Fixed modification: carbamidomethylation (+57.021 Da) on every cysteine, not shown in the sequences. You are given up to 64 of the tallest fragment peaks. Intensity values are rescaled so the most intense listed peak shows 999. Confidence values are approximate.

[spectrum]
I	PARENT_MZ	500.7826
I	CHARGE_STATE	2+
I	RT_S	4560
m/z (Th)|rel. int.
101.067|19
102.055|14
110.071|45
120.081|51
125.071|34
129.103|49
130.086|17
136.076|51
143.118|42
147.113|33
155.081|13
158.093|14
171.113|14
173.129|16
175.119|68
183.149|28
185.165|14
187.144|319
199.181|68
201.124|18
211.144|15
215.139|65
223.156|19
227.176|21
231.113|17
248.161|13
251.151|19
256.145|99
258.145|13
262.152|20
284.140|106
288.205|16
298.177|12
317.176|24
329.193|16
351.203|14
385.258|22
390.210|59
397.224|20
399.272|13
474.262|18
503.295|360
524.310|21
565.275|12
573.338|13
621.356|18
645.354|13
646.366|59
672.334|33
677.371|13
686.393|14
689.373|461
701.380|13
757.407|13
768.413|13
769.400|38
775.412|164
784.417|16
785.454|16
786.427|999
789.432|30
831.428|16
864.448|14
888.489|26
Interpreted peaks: y1 +R at 175.12; y2 +S at 262.15; y3 +Q at 390.21; y4 +L at 503.30; y5 +W at 689.37; y6 +P at 786.43; b2 +TL at 215.14; y1-NH3 at 158.09; y6-H2O at 768.41; y6-NH3 at 769.40; a2 at 187.14; LP-CO internal at 183.15; LP internal at 211.14; PW-CO internal at 256.15; PW internal at 284.14; LPW internal at 397.22
Proposed peptide: TLPWLQSR
Reliability: 0.99
Other possibilities: none
PTMs: none
Error: +0.5 ppm
Bonds covered: 6 of 7
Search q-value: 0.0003
Stretches of unproven order: T1-L2
Likely co-fragmented peptide: LIEFNPIR (2+), giving b2 at 227.18; y2 at 288.21; y3 at 385.26; y5 at 646.37; y6 at 775.41; y7 at 888.49

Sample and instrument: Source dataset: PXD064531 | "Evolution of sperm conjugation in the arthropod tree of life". Sample details: organism: Cuerna striata; material: spermatostyles (pooled from several males); extract: SDS-PAGE gel slice, in-gel tryptic digest; fraction: gel slice 2. The digestion used trypsin. Tandem mass spectra were obtained on Orbitrap Fusion Lumos.